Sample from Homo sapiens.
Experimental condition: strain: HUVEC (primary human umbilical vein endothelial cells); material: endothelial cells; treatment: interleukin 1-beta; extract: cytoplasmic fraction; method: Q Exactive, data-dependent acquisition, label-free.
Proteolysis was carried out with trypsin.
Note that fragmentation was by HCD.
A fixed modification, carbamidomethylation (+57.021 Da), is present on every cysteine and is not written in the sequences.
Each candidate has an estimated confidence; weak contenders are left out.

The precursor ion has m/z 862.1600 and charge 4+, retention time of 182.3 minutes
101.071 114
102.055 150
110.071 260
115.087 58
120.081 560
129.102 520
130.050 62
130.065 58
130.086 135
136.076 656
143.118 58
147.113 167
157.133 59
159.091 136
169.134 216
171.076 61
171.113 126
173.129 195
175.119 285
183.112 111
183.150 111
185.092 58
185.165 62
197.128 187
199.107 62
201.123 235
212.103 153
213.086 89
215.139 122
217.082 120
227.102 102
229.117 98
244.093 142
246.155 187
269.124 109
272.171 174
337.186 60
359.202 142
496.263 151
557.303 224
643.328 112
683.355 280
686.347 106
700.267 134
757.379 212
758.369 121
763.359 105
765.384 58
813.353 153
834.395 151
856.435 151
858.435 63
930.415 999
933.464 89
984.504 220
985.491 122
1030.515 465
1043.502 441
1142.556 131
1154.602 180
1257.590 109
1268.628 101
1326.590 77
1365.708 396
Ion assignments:
- y(1), 175.119
- y(2), 272.171
- y(3), 359.202
- y(4), 496.263
- y(5), 643.328
- y(6), 757.379
- y(7), 856.435
- y(8), 984.504
- y(10), 1154.602
- y(11), 1268.628
- y(12), 1365.708
- y(12)++, 683.355
- b(5), 557.303
- b(6), 686.347
- b(8), 930.415
- b(9), 1043.502
- b(10), 1142.556
- b(11), 1257.590
- int(GL-CO), 143.118
- int(GL), 171.113
- int(SL-CO), 173.129
- int(SL-H2O), 183.112
- int(SP), 185.092
- int(TL-H2O), 197.128
- int(SL), 201.123
- int(PN), 212.103
- int(TL), 215.139
- int(SE), 217.082
- int(LD), 229.117
- int(GDA), 244.093
- int(PNG), 269.124
- Q immonium, 101.071
- E immonium, 102.055
- H immonium, 110.071
- F immonium, 120.081
- Y immonium, 136.076
ID: RATLDEEDLVDSLSEGDAYPNGLQVNFHSPR as its M+1 isotope
ID confidence: very likely
Calculated mass: 3443.6230 Da; Intensity explained: 68%; Source protein: Endothelin-converting enzyme 1 (ECE1, P42892); Position in protein: 23-53; Species: Homo sapiens